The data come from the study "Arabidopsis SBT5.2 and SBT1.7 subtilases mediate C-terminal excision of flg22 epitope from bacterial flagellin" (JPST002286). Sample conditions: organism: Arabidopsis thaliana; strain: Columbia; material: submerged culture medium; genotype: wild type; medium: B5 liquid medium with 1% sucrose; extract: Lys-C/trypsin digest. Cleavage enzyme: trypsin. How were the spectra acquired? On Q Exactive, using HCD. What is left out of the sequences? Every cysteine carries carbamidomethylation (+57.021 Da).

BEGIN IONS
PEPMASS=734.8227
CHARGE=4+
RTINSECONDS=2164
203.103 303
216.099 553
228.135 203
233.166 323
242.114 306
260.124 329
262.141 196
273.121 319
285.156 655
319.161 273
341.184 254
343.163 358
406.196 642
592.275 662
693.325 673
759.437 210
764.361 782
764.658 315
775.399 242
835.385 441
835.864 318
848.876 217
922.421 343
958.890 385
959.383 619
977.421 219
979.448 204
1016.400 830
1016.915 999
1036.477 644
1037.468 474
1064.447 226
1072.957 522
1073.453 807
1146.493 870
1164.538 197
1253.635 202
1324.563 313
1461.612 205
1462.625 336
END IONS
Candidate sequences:
#1 SATTNGLFLDSCHAHCQGGSAATWSGDK [secure]
Mods: only the fixed ones
Explained intensity: 78%
Cleavages seen: 18 of 27
Neutral mass: 2935.262 Da
Order not shown by the fragments: S1-T3, T4-L7, S11-A14, D27-K28
Ion assignments: internal TT = 203.103, internal TN = 216.099, b3-H2O = 242.114, b3 = 260.124, y2 = 262.141, internal TNG = 273.121, internal NGL = 285.156, y3 = 319.161, b4-H2O = 343.163, y4 = 406.196, y5 = 592.275, y6 = 693.325, y7 = 764.361, y21+++ = 764.658, y8 = 835.385, y9 = 922.421, y18++ = 958.890, y18++ isotope = 959.383, y10 = 979.448, y19++ = 1016.400, y11 = 1036.477, y20-NH3++ = 1064.447, y20++ = 1072.957, y20++ isotope = 1073.453, y21++ = 1146.493, y12 = 1164.538, y13 = 1324.563, y14 = 1461.612, y14 isotope = 1462.625